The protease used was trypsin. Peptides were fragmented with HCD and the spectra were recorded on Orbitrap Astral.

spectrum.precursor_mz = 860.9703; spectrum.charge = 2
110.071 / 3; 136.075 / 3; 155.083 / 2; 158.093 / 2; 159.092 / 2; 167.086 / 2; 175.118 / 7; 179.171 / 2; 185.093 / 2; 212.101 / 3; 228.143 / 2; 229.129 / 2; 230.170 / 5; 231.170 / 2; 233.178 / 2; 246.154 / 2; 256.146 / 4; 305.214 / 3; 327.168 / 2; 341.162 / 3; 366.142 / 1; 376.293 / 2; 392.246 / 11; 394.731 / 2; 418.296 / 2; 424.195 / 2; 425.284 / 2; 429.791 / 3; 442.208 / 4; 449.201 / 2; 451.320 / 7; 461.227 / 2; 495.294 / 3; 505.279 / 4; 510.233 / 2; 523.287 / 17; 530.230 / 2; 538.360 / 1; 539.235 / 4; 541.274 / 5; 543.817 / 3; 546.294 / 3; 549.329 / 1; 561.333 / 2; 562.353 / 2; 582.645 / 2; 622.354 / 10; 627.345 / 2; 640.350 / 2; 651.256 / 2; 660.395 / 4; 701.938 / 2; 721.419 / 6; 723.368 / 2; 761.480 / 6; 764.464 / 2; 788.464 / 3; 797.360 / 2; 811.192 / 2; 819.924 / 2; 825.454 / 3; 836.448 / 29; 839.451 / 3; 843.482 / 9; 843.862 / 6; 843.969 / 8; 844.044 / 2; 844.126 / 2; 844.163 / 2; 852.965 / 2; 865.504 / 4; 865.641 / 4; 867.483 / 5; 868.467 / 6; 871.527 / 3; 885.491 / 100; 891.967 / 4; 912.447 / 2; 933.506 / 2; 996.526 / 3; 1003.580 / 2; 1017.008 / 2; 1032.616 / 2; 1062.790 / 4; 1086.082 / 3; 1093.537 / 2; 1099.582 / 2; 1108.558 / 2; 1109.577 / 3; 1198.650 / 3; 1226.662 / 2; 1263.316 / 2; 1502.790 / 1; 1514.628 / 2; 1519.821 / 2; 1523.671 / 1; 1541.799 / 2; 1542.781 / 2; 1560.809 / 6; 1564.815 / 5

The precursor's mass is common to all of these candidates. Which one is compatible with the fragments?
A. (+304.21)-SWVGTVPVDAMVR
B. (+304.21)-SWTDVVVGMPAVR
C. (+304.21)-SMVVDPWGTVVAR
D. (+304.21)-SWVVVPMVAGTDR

Answer: C
The matched b and y ions number 2 for A, 2 for B, 12 for C and 2 for D.

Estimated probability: 0.99
Interpreted peaks: 158.093 y1-NH3; 159.092 imm W; 175.118 y1; 228.143 y2-H2O; 229.129 y2-NH3; 246.154 y2; 305.214 cleaved tag; 341.162 int. PWG; 392.246 b1; 394.731 y7²⁺; 442.208 int. PWGT; 495.294 a2; 505.279 b2-H2O; 523.287 b2; 541.274 int. PWGTV; 622.354 b3; 721.419 b4; 836.448 b5; 867.483 y8-H2O; 868.467 y8-NH3; 885.491 y8; 933.506 b6; 1099.582 y10; 1198.650 y11